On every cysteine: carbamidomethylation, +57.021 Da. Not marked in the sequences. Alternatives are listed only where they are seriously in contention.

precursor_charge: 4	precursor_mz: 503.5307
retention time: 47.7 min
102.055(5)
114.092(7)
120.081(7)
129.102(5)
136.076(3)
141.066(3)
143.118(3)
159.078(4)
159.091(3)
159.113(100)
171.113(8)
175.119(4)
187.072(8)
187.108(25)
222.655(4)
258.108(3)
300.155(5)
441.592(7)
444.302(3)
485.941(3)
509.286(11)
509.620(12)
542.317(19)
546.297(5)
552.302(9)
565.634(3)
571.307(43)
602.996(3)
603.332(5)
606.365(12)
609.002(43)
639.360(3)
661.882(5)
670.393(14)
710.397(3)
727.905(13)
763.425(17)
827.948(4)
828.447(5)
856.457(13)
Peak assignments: 175.119 is y1 +R; 444.302 is y3 +RL; 222.655 is y3(2+); 542.317 is y10(2+); 606.365 is y11(2+) +K; 670.393 is y12(2+) +Q; 727.905 is y13(2+) +D; 763.425 is y14(2+) +A; 509.286 is y14(3+); 827.948 is y15(2+) +E; 552.302 is y15(3+); 856.457 is y16(2+) +G; 571.307 is y16(3+); 609.002 is y17(3+) +L; 187.108 is b2 +SV; 639.360 is y5-NH3; 710.397 is y6-NH3; 661.882 is y12-NH3(2+); 159.113 is a2; 143.118 is int LG-CO; 159.078 is int GE-CO; 171.113 is int LG; 187.072 is int GE; 258.108 is int GEA; 300.155 is int LGE; 102.055 is imm E; 509.620 is y14(3+) M+1; 828.447 is y15(2+) M+1
Sequences that fit: {"SVLGEADQKGSLVAPDRLR": "99%"}
Modified residues: none | Chemical formula: C85H147N27O29 | Calculated monoisotopic mass: 2010.0858 Da | Mass error: +3.9 ppm | Protein's organism: Homo sapiens | Order not shown by the fragments: S1-V2, G10-D16, R17-L18

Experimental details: Taxon: Homo sapiens. The sample: extract: whole proteome; method: triplex SILAC (light/medium/heavy), basic reversed-phase fractionation, Q Exactive; silac mix: light DMSO, medium lenalidomide 1 uM, heavy lenalidomide 10 uM; fraction: 02. The enzyme used for digestion was trypsin. Fragmentation: HCD.